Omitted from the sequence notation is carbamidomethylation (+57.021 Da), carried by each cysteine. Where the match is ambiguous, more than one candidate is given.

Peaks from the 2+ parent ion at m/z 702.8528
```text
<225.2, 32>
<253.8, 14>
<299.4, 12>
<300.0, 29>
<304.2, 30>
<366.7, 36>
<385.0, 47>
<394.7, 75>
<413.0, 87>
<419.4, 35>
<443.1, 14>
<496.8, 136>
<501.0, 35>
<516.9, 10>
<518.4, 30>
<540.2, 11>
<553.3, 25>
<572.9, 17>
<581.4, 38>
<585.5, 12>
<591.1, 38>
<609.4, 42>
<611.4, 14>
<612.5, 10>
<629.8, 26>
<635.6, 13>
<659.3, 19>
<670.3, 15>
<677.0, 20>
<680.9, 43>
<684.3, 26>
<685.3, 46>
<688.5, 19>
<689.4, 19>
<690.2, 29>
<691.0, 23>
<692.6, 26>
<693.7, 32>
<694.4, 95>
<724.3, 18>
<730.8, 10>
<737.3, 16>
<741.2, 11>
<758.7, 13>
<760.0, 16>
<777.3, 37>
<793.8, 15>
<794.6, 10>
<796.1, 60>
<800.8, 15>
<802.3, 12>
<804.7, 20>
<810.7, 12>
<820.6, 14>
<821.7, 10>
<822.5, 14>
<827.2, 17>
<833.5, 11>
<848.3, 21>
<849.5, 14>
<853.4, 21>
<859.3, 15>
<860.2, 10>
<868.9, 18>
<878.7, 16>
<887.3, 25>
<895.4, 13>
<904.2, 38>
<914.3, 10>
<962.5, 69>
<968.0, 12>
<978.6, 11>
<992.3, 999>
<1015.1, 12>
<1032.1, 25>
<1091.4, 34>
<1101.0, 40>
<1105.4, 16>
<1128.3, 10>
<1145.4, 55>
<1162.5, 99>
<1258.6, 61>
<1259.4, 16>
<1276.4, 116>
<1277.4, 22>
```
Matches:
1. ELGLPVDYVDER, very high, 99%
Mods: none | Formula: C62H97N15O22 | Theoretical neutral mass: 1403.6933 Da | Precursor mass error: -1.6 ppm | Bonds covered: 6 of 11 | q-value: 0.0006 | Observed mass: 1403.691 Da | Residues whose order the peaks leave open: E1-L2, P5-V6, D7-Y8, V9-D10, E11-R12
Fragment ions:
992.3  y(8)
496.8  y(8)++
1162.5  y(10)
413.0  b(4)
1258.6  y(11)-NH3
796.1  y(6)
1145.4  y(10)-NH3
385.0  a(4)
609.4  b(6)
591.1  b(6)-H2O
501.0  y(4)-NH3
225.2  b(2)-H2O
693.7  prec-H2O++
304.2  y(2)
300.0  b(3)
553.3  y(9)++
887.3  b(8)
1259.4  y(11)-NH3 isotope

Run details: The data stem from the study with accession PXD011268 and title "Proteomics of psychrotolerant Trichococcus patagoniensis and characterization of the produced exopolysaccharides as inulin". Sample: Trichococcus patagoniensis. The protease used was trypsin. Peptides were fragmented with CID and the spectra were recorded on LTQ Orbitrap. Fragment tolerance: 0.5 m/z.